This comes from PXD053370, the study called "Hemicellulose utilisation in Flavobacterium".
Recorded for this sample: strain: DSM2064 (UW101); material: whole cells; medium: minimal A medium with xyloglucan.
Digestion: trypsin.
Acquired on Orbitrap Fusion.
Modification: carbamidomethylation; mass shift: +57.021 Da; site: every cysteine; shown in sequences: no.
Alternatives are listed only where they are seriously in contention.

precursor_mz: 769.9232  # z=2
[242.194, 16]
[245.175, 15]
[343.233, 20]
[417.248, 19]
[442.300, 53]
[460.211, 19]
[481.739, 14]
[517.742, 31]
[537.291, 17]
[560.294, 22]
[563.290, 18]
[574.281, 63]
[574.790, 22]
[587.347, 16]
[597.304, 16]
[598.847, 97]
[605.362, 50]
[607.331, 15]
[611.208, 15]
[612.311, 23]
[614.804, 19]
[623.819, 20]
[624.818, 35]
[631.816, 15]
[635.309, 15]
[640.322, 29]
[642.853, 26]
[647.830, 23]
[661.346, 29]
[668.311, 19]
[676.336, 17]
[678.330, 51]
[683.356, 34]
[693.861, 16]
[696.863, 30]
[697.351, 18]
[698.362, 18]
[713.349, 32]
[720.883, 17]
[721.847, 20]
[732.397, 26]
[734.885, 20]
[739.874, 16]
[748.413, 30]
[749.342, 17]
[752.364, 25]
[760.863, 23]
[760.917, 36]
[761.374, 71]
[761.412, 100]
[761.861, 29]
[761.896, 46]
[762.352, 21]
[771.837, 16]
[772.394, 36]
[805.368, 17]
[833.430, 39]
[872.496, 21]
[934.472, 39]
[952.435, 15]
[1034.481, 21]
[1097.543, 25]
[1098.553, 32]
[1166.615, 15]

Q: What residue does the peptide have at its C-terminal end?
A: Lysine, symbol K.

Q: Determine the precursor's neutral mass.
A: In daltons, 1537.832, from (m/z − 1.00728) × 2.

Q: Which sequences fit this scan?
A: {"KITVYTTAADTNLK": "confident"}

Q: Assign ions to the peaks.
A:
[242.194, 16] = ?
[245.175, 15] = ?
[343.233, 20] = b3
[417.248, 19] = ?
[442.300, 53] = b4
[460.211, 19] = ?
[481.739, 14] = ?
[517.742, 31] = ?
[537.291, 17] = ?
[560.294, 22] = ?
[563.290, 18] = ?
[574.281, 63] = ?
[574.790, 22] = b11-NH3 2+
[587.347, 16] = b5-H2O
[597.304, 16] = ?
[598.847, 97] = ?
[605.362, 50] = b5
[607.331, 15] = ?
[611.208, 15] = ?
[612.311, 23] = ?
[614.804, 19] = ?
[623.819, 20] = ?
[624.818, 35] = ?
[631.816, 15] = b12-NH3 2+
[635.309, 15] = ?
[640.322, 29] = b12 2+
[642.853, 26] = ?
[647.830, 23] = ?
[661.346, 29] = y6
[668.311, 19] = ?
[676.336, 17] = ?
[678.330, 51] = ?
[683.356, 34] = ?
[693.861, 16] = ?
[696.863, 30] = b13 2+
[697.351, 18] = y13-NH3 2+
[698.362, 18] = ?
[713.349, 32] = ?
[720.883, 17] = ?
[721.847, 20] = ?
[732.397, 26] = y7
[734.885, 20] = ?
[739.874, 16] = ?
[748.413, 30] = ?
[749.342, 17] = ?
[752.364, 25] = ?
[760.863, 23] = ?
[760.917, 36] = p-H2O 2+
[761.374, 71] = ?
[761.412, 100] = p-NH3 2+
[761.861, 29] = ?
[761.896, 46] = ?
[762.352, 21] = ?
[771.837, 16] = ?
[772.394, 36] = ?
[805.368, 17] = ?
[833.430, 39] = y8
[872.496, 21] = ?
[934.472, 39] = y9
[952.435, 15] = ?
[1034.481, 21] = ?
[1097.543, 25] = y10
[1098.553, 32] = y10 13C
[1166.615, 15] = ?

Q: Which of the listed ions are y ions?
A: y6, y7, y8, y9 and y10.

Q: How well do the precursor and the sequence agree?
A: m/z calculated: 769.9249. Resulting error: -2.2 ppm.

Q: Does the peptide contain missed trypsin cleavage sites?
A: 1, on the C-terminal side of K1.

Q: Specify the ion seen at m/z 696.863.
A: That's b13 2+ at m/z 696.863, in other words the first 13 residues (KITVYTTAADTNL), charge 2+.